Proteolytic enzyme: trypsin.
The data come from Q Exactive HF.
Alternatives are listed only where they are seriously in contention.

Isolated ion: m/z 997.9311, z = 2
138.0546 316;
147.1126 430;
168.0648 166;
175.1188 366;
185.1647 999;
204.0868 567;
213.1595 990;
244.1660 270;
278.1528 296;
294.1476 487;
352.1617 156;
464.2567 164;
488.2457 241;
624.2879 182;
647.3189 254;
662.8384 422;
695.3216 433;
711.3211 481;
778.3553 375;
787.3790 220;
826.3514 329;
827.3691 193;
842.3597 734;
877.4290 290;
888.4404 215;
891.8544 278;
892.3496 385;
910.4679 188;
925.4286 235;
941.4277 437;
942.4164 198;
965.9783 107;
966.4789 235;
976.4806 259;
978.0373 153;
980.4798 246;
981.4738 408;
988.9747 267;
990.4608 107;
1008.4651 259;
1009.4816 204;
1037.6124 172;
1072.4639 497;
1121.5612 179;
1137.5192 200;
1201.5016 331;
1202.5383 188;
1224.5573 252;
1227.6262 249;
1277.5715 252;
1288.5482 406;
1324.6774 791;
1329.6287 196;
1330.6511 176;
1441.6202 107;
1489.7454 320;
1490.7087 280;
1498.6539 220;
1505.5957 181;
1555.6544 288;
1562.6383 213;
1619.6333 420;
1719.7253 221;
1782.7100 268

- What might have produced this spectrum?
  IVYGGGC[Carbamidomethyl]SEMVMSC[Carbamidomethyl]AVM[Oxidation]K (0.99)

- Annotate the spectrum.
  147.1126 (y1); 294.1476 (y2); 464.2567 (y4); 624.2879 (y5); 711.3211 (y6); 842.3597 (y7); 941.4277 (y8); 1072.4639 (y9); 1201.5016 (y10); 1288.5482 (y11); 1505.5957 (y13); 1562.6383 (y14); 1619.6333 (y15); 1782.7100 (y16); 891.8544 (y16++); 213.1595 (b2); 647.3189 (y6-CH4SO); 778.3553 (y7-CH4SO); 877.4290 (y8-CH4SO); 1008.4651 (y9-CH4SO); 1137.5192 (y10-CH4SO); 185.1647 (a2); 892.3496 (y16++ iso1)